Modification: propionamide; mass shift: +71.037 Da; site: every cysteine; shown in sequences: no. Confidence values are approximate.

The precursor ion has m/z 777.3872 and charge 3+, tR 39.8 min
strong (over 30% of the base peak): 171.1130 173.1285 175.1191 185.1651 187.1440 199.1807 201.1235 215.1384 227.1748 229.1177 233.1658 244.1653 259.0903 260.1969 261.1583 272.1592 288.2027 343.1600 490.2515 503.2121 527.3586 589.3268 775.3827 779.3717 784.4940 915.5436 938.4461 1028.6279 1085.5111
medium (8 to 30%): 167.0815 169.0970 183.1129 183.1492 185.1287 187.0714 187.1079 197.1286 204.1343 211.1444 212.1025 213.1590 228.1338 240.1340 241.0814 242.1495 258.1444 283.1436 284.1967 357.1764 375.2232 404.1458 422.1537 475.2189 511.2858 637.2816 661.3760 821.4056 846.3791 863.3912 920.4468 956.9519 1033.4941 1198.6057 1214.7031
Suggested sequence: EEYVLNDIGVIFYGEVN[+0.9840]DIK
Confidence in the match: firm, 99%
Modifications: deamidation on N17
Monoisotopic mass: 2329.1366 Da
Error: +1.4 ppm
Intensity explained: 31%
Protein match: Coagulation factor XIII A chain (F13A1, P00488)
Protein positions: 203-222
Observed mass: 2329.140 Da
Order taken from the database: V4-D7, I8-G9, G14-E15, I19-K20
Interpreted peaks:
241.0814: b2-H2O
259.0903: b2
260.1969: y2
343.1600: LND internal
375.2232: y3
404.1458: b3-H2O
422.1537: b3
490.2515: y4
503.2121: b4-H2O
589.3268: y5
775.3827: y7
863.3912: b7
920.4468: y8-H2O
938.4461: y8
1033.4941: b9
1085.5111: y9
1198.6057: y10

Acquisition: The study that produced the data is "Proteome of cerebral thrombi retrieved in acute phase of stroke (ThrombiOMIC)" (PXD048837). Origin (species): Homo sapiens. Proteomic profiling of cerebral thrombi retrieved by mechanical thrombectomy from acute ischemic stroke patients with large vessel occlusion, aimed at finding biomarkers of clinical outcome and understanding stroke physiopathology. Thrombus lysates were separated into gel portions (130-40 kDa and 40-15 kDa) and analysed by label-free LC-MS/MS; these runs are the 130-40 kDa portion of six thrombi. The proteins underwent trypsin digestion. Instrument = Q Exactive; fragmentation = HCD.